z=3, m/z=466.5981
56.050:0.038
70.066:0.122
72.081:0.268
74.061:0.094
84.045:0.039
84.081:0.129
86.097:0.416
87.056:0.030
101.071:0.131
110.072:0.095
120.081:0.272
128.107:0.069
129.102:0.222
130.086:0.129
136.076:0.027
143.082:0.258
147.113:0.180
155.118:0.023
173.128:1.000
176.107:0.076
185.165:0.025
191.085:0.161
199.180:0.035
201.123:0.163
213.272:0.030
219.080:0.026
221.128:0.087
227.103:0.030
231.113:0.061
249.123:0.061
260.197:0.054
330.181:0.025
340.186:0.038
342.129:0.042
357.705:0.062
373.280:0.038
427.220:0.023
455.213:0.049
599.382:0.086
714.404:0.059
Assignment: TVFTVNHPELLK - 90%
Elemental formula: C65H104N16O18; Monoisotopic mass: 1396.7715 Da; Precursor mass error: +0.7 ppm; Explained intensity: 76%; Bond coverage: 5 of 11
Assignments: {"y1": 147.113, "y1^2": 74.061, "y2": 260.197, "y3": 373.280, "y5": 599.382, "b2": 201.123, "y1-18": 129.102, "y1-17": 130.086, "b3-18": 330.181, "a2": 173.128, "internal FT-28": 221.128, "internal PE": 227.103, "internal FT-18": 231.113, "internal FT": 249.123, "internal PEL": 340.186, "Imm-P": 70.066, "Imm-V": 72.081, "Imm-E-18": 84.045, "Imm-K-17": 84.081, "Imm-L/I": 86.097, "Imm-N": 87.056, "Imm-H": 110.072, "Imm-F": 120.081}

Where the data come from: This one is from Fructobacillus tropaeoli. The study examines how the lactic acid bacterium Fructobacillus tropaeoli CRL 2034 makes selenoproteins. Cells were grown with 0 or 5 ppm selenium, and their cell-free extracts were separated by size-exclusion chromatography with selenium detection by ICP-MS. The main selenium peak was then digested and analysed by shotgun proteomics. Recorded for this sample: strain: CRL 2034; material: cell-free extract; medium: MRSf; time: 24 h growth; extract: size-exclusion chromatography selenium peak fraction, trypsin digest. Cleaved with trypsin. Mass spectrometer Q Exactive HF, fragmentation HCD.